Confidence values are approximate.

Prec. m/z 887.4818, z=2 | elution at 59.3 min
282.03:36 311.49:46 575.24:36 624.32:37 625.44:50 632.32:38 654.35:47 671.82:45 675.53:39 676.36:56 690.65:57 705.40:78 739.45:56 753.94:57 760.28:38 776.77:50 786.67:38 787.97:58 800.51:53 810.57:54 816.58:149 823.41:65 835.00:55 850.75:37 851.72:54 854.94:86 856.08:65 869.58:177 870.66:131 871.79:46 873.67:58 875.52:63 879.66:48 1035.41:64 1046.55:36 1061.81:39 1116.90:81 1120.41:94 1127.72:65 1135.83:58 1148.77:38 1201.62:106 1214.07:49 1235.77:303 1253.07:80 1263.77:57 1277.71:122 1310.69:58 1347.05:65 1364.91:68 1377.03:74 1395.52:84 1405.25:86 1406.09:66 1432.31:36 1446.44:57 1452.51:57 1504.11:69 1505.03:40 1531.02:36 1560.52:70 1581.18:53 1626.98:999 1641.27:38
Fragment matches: y(9) 1061.81 | y(10) 1148.77 | y(11) 1235.77 | y(12) 1364.91 | y(14)^2+ 787.97 | y(15)^2+ 816.58 | b(11) 1035.41 | b(13) 1277.71
Best hit: AAGPLESSGK[Label:13C(6)15N(2)]EEITQLK[Label:13C(6)15N(2)], 99%
PTMs: a heavy SILAC label on K10 and a heavy SILAC label on K17
Elemental formula: C63[13C]12H128N16[15N]4O28
Calculated mass: 1772.9491 Da
Backbone bonds with an ion: 8 of 16
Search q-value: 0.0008

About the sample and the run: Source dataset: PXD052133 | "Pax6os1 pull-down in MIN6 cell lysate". Sample organism: Mus musculus. Sample conditions: strain: MIN6; material: cell lysate; treatment: RNA pull-down; bait: Pax6os1 (heavy) mixed with Slc16a1 3' UTR control (light). The peptides come from proteins digested with trypsin. Fragmentation by CID; spectra measured on Orbitrap Fusion. Fragments were measured at unit resolution, so match them within 0.5 m/z.